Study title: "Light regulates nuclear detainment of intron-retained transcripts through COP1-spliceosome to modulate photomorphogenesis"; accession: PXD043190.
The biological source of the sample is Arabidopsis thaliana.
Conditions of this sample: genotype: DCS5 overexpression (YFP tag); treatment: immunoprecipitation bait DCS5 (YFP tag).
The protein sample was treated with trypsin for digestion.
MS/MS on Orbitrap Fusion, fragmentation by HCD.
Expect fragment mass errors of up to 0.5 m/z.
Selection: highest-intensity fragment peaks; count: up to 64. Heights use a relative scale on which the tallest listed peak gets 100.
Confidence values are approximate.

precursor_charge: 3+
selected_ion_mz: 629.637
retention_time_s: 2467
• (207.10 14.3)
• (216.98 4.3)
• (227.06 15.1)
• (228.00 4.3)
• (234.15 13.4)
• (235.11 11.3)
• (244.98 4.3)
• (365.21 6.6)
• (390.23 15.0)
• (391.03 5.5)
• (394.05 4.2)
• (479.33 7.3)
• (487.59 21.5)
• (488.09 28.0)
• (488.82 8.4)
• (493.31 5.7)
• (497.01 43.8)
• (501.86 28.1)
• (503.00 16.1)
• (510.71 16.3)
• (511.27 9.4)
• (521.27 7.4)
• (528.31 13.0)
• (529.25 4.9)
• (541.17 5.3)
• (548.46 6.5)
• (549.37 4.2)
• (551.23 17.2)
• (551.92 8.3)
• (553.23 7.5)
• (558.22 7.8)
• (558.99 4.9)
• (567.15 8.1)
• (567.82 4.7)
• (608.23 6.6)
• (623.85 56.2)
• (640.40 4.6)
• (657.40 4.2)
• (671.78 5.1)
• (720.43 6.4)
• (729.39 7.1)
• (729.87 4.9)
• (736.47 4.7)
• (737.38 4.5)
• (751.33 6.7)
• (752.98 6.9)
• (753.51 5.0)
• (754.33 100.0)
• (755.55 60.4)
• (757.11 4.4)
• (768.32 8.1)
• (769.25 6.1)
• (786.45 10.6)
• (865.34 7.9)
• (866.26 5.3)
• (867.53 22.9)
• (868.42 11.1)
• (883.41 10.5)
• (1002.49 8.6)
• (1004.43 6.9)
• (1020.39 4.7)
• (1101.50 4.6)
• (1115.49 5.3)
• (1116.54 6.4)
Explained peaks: y2 at 234.15 | y3 at 365.21 | y4 at 528.31 | y5 at 657.40 | y6 at 754.33 | y7 at 867.53 | y8 at 1004.43 | y9 at 1101.50 | y9++ at 551.23 | y10++ at 608.23 | y12++ at 729.39 | b2 at 244.98 | b7 at 786.45 | b8 at 883.41 | b9 at 1020.39 | b9++ at 510.71 | b10++ at 567.15 | y12-H2O++ at 720.43 | b2-H2O at 227.06 | b5-H2O at 541.17 | b7-H2O at 768.32 | b9-H2O at 1002.49 | b9-H2O++ at 501.86 | b10-NH3 at 1116.54 | prec-H2O+++ at 623.85 | y4 isotope at 529.25 | y7 isotope at 868.42
Putative peptide: EDGKEINPHIPEYMSK
Confidence: 0.99
PTMs: none | Theoretical neutral mass: 1885.8880 Da | Backbone bonds with an ion: 11 of 15 | Measured neutral mass: 1885.889 Da | Residues whose order the peaks leave open: E1-D2, G3-K4, E5-I6, S15-K16